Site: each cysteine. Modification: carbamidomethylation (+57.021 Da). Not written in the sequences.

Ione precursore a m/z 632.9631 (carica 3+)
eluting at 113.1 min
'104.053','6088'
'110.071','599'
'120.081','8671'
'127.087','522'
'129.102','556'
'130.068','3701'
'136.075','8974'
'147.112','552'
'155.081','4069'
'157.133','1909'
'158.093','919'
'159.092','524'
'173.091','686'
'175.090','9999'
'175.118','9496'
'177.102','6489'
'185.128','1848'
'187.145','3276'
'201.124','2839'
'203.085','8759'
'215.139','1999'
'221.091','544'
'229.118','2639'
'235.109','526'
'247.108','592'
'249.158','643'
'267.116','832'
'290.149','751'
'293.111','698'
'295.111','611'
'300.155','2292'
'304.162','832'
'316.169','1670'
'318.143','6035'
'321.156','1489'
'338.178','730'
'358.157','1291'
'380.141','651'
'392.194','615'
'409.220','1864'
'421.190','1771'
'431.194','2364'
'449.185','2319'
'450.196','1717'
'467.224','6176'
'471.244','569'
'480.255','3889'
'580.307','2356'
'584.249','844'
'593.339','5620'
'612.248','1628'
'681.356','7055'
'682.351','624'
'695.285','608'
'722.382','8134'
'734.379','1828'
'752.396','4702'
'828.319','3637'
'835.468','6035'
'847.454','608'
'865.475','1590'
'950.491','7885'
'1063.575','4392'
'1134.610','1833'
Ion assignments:
ion	m/z
y1 +R	175.118
y2 +E	304.162
y3 +Y	467.224
y4 +I	580.307
y5 +T	681.356
y6 +A	752.396
y7 +L	865.475
y1-NH3	158.093
y3-NH3	450.196
y6-H2O	734.379
y7-H2O	847.454
a2	177.102
int DLA	300.155
int PGY	318.143
int YTD	380.141
int PGYM	449.185
int PGYMY	612.248
imm(M)	104.053
imm(F)	120.081
imm(Y)	136.075
Interpretation: GFPGYMYTDLATIYER
Est. probability: 90%
Modifications: none
Monoisotopic mass: 1895.8764 Da
Precursor error: -4.7 ppm
Share of listed intensity explained: 43%
Bonds covered: 7 of 15
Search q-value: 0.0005
Residues whose order the peaks leave open: G1-D9
Probable co-eluting peptide: MALDIEIAAYR/2 at m/z 633.33, with b2 203.085, b3 316.169, y3 409.220, b4 431.194, y4 480.255, y5 593.339, y6 722.382, y7 835.468, y8 950.491, y9 1063.575, y10 1134.610

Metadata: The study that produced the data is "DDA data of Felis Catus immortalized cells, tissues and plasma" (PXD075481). The sample was prepared from Felis catus. The sample: material: brain tissue; health: healthy. Digestion: trypsin. MS instrument: Q Exactive HF | fragmentation: HCD.